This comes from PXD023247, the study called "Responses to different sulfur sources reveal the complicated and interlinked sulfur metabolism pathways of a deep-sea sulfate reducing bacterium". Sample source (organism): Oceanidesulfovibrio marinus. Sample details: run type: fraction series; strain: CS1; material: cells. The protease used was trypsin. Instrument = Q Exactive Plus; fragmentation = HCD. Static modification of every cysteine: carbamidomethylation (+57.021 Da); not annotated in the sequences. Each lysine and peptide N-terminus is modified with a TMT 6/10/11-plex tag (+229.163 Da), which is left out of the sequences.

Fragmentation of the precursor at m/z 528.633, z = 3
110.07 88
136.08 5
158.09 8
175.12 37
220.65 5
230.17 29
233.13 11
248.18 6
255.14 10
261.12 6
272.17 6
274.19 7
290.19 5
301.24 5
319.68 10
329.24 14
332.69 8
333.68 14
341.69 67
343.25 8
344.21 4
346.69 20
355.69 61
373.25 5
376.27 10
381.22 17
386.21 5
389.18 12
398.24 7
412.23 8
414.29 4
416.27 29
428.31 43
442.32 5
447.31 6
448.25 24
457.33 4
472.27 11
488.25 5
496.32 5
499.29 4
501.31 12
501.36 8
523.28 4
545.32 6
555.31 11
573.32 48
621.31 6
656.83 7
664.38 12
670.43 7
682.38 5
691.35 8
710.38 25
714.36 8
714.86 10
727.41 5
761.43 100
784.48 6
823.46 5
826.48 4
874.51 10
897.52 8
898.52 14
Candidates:
- NQTHLPYQVVR 99%
Modifications: only the fixed ones
Calculated mass: 1582.8783 Da
Order taken from the database: none
Peak identities:
ion	m/z
imm. H	110.07
imm. Y	136.08
y1-NH3	158.09
y1	175.12
tag ion	230.17
int. PY-CO	233.13
int. PY	261.12
y2	274.19
y5²⁺	332.69
b1	344.21
b4-H2O²⁺	346.69
b4²⁺	355.69
y3	373.25
y6²⁺	381.22
int. PYQ	389.18
b5²⁺	412.23
b2	472.27
int. PYQV	488.25
y4	501.31
a3	545.32
b3-H2O	555.31
b3	573.32
y5	664.38
a4	682.38
b4	710.38
y6	761.43
b5	823.46
y7	874.51